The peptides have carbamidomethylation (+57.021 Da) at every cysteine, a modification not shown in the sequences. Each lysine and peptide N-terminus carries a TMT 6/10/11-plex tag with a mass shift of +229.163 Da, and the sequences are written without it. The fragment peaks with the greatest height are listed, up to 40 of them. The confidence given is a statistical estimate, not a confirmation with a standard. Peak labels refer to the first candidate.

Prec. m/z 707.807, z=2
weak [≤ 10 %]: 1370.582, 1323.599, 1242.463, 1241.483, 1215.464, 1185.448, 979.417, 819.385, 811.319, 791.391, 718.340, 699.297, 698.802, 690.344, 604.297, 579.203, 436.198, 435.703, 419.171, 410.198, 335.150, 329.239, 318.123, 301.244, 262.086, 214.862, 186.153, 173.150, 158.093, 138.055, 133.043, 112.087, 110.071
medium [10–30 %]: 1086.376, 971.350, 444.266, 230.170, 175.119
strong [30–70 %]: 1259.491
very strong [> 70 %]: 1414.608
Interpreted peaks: y1 +R = 175.119 | y2 +C = 335.150 | y3 +T = 436.198 | y6 +NTC = 811.319 | y7 +C = 971.350 | y8 +D = 1086.376 | b1 +V = 329.239 | b2 +D = 444.266 | b3 +C = 604.297 | b4 +N = 718.340 | b5 +T = 819.385 | b6 +C = 979.417 | y1-NH3 = 158.093 | y2-NH3 = 318.123 | y3-NH3 = 419.171 | y4-NH3 = 579.203 | a1 = 301.244 | a4 = 690.344 | a5 = 791.391 | p-H2O++ = 698.802 | p-NH3++ = 699.297 | p = 1414.608 | imm(R-NH3) = 112.087 | imm(C(cam)) = 133.043 | cleaved tag = 230.170
Sequence: VDCNTCTCR, 0.99
PTMs: only the fixed ones
Molecular formula: C50[13C]4H92N17[15N]O20S3
Share of listed intensity explained: 70%
Cleavages seen: 8 of 8
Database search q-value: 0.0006
Measured neutral mass: 1413.599 Da

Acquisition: Organism of origin: Homo sapiens. Sample conditions: material: esophageal biopsy; multiplexed: Barrett's esophagus, paired adjacent normal and non-Barrett's control biopsies. The protease here was trypsin. For these measurements the instrument was Q Exactive HF-X. Fragment peaks have been charge-reduced to 1+ wherever their charge could be determined.